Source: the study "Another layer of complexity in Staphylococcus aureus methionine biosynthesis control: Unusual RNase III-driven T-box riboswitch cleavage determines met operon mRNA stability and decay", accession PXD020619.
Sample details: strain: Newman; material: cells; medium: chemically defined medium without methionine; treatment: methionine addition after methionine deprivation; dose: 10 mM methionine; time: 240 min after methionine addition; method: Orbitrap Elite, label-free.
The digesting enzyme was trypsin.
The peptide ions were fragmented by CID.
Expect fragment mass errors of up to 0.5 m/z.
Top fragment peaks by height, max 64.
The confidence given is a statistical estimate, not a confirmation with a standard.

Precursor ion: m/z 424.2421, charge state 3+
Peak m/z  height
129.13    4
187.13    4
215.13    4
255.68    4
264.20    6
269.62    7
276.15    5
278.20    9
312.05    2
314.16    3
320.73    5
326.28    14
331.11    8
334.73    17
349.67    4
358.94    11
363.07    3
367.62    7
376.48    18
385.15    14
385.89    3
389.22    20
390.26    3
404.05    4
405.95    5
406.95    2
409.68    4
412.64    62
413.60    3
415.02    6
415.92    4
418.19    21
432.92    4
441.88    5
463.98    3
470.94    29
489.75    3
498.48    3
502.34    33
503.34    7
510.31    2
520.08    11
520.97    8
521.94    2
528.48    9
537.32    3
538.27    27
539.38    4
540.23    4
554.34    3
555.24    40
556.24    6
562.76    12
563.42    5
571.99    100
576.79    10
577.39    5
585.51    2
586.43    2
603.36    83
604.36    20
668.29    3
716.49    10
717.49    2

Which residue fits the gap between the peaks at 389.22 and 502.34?
A difference of 113.12 is observed; it matches leucine or isoleucine (L/I), residue mass 113.08.

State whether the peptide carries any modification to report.
No.

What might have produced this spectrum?
KSDSHITILTR
Estimated confidence: almost certain

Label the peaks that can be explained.
| m/z | ion |
|---|---|
| 571.99 | y10++ |
| 603.36 | y5 |
| 555.24 | b5 |
| 502.34 | y4 |
| 470.94 | y8++ |
| 418.19 | b4 |
| 389.22 | y3 |
| 604.36 | y5 iso1 |
| 334.73 | b6++ |
| 385.15 | b7++ |
| 562.76 | y10-H2O++ |
| 358.94 | y6++ |
| 716.49 | y6 |
| 278.20 | b5++ |
| 528.48 | y9++ |
| 331.11 | b3 |
| 503.34 | y4 iso1 |
| 556.24 | b5 iso1 |
| 276.15 | y2 |
| 390.26 | y3 iso1 |
| 668.29 | b6 |
| 717.49 | y6 iso1 |